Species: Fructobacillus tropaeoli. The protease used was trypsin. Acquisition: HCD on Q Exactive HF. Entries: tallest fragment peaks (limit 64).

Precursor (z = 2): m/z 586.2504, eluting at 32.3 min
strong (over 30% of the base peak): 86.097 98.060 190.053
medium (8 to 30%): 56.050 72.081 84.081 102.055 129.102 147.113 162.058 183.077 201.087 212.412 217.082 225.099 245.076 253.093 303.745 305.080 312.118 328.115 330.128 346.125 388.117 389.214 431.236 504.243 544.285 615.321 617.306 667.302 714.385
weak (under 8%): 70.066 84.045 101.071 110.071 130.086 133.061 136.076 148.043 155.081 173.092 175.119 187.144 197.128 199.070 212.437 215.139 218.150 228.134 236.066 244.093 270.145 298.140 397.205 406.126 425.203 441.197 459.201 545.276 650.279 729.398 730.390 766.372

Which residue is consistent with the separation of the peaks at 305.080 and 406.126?
Observed difference: 101.046. Matching residue: threonine (T). Residue mass: 101.048.

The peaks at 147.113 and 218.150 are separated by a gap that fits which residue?
A residue mass of 71.037, that of alanine (A), matches the observed gap of 71.037.

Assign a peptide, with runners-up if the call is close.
{"(ac)-M(ox)DTVYDGNAK": "99%"}

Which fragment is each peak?
immonium V at 72.081 | immonium K-NH3 at 84.081 | y(1)-H2O+ at 129.102 | y(1)-NH3+ at 130.086 | immonium Y at 136.076 | y(1)+ at 147.113 | a(1)+ at 162.058 | b(1)+ at 190.053 | y(2)+ at 218.150 | b(2)+ at 305.080 | b(3)-H2O+ at 388.117 | y(4)+ at 389.214 | b(3)+ at 406.126 | b(4)-CH4SO+ at 441.197 | y(5)+ at 504.243 | y(6)-NH3+ at 650.279 | y(6)+ at 667.302 | y(7)+ at 766.372

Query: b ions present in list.
b1, b2 and b3.